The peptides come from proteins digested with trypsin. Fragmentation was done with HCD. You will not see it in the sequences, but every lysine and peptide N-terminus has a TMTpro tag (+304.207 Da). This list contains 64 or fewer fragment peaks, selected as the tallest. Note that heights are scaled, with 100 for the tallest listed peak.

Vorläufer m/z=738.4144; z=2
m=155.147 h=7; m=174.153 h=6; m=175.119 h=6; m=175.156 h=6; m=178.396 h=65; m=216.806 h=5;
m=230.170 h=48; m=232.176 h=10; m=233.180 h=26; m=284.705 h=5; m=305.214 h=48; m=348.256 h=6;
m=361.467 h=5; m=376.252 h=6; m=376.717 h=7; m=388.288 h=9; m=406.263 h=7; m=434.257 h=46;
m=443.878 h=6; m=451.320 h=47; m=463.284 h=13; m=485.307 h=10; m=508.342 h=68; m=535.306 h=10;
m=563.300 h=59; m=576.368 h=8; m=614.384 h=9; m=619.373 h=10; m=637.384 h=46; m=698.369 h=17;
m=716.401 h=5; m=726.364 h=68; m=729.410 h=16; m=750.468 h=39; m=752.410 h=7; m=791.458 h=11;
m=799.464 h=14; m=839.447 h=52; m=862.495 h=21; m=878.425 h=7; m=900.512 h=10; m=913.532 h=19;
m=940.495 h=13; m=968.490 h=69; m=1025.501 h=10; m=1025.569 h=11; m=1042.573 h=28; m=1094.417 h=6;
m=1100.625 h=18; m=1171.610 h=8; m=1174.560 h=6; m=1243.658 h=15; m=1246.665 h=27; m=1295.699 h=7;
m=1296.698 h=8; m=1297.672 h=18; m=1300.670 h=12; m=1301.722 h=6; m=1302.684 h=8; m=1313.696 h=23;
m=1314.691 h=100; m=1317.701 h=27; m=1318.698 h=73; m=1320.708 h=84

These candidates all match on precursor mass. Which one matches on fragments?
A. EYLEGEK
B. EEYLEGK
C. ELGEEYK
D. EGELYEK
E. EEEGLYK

B fits best. Matched fragment ions of the b and y series: 6 for A, 11 for B, 5 for C, 4 for D and 7 for E.

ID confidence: very strong
Ion assignments:
b5 968.490
b3 726.364
y2 508.342
b2 563.300
b4 839.447
intact tag 305.214
y1 451.320
b1 434.257
y3 637.384
y4 750.468
y6 1042.573
y5 913.532
a3 698.369
parent-H2O^2 729.410
a5 940.495
y3-H2O 619.373
a2 535.306
a1 406.263